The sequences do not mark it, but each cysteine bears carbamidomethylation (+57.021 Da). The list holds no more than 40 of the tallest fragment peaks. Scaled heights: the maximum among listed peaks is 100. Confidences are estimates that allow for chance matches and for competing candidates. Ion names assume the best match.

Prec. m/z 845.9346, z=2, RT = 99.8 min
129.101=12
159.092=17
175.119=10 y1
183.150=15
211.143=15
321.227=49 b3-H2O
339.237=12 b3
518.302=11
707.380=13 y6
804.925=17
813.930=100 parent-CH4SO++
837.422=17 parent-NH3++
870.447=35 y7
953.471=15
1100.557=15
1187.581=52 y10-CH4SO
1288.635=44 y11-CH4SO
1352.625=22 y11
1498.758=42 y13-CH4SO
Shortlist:
- KPLTSFM[Oxidation]YFSNAIR (0.90)
Calculated monoisotopic mass: 1689.8549 Da; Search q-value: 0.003; Source protein: Uncharacterized protein (CHLRE_06g261450v5, A8HXE1); Position in protein: 63-76; Precursor neutral mass: 1689.855 Da; Order not shown by the fragments: K1-L3, T4-M7, F9-I13

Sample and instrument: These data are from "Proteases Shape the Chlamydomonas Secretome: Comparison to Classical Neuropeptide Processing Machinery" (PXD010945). Sample origin: Chlamydomonas reinhardtii. Sample conditions: material: soluble secretome of mating gametes; extract: SDS-PAGE gel slice, tryptic digest. Protein cleavage by trypsin. MS/MS acquired on Orbitrap Fusion.